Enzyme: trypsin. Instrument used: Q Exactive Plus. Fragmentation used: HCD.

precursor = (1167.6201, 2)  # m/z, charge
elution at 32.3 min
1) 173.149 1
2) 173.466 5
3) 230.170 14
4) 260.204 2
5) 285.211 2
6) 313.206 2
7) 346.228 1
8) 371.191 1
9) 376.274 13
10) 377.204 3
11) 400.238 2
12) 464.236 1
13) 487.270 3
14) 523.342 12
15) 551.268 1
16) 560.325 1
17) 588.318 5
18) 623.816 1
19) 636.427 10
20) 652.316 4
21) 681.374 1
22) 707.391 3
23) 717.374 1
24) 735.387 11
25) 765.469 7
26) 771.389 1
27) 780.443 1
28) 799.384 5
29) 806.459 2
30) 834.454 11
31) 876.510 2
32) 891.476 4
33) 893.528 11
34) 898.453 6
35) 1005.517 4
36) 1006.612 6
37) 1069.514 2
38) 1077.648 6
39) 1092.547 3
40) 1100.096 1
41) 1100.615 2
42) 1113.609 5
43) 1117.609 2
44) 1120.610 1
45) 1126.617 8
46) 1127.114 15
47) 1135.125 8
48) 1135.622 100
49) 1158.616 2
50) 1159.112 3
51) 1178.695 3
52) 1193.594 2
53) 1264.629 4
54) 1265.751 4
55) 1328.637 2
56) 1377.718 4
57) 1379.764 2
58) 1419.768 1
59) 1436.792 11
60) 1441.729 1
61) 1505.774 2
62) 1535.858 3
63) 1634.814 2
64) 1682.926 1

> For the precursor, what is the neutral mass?
With 1.00728 as the proton mass, (m/z − 1.00728) × 2 = 2333.226 Da.

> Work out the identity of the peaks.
[(230.170, "whole tag"), (371.191, "internal-IQE"), (376.274, "y1"), (377.204, "b1"), (400.238, "b2-CH4SO"), (464.236, "b2"), (487.270, "b3-CH4SO"), (523.342, "y2"), (551.268, "b3"), (588.318, "b4-CH4SO"), (636.427, "y3"), (652.316, "b4"), (735.387, "b5-CH4SO"), (765.469, "y4"), (771.389, "a5"), (799.384, "b5"), (834.454, "b6-CH4SO"), (891.476, "b7-CH4SO"), (893.528, "y5"), (898.453, "b6"), (1005.517, "b8-CH4SO"), (1006.612, "y6"), (1069.514, "b8"), (1077.648, "y7"), (1092.547, "b9-CH4SO"), (1135.622, "p-CH4SO 2+"), (1158.616, "p-H2O 2+"), (1159.112, "p-NH3 2+"), (1178.695, "y8"), (1193.594, "b10-CH4SO"), (1264.629, "b11-CH4SO"), (1328.637, "b11"), (1377.718, "b12-CH4SO"), (1379.764, "y10"), (1419.768, "y11-NH3"), (1436.792, "y11"), (1505.774, "b13-CH4SO"), (1535.858, "y12"), (1634.814, "b14-CH4SO"), (1682.926, "y13")]

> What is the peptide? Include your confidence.
(tmt)-M(ox)SSTFVGNSTAIQELFK(tmt), 0.99

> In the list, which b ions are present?
b1, b2, b3, b4, b5, b6, b8 and b11.

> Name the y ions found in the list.
y1, y2, y3, y4, y5, y6, y7, y8, y10, y11, y12 and y13.

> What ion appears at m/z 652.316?
m/z 652.316 = b4; the first 4 residues (MSST), charge 1+.

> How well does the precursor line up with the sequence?
With a calculated m/z of 1167.6244, the error comes to -3.7 ppm.